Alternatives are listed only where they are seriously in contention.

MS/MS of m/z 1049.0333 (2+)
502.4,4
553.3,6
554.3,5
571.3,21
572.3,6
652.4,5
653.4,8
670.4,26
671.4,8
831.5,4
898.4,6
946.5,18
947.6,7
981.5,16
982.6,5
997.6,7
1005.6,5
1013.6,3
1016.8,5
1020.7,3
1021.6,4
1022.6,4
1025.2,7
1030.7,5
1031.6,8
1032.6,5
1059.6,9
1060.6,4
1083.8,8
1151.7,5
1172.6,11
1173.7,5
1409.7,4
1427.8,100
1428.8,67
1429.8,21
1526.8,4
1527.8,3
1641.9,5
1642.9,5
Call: no peptide assigned

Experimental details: Proteins were subjected to digestion with trypsin. Mass spectrometer: LTQ Orbitrap Velos. Fragments were measured at unit resolution, so match them within 0.5 m/z.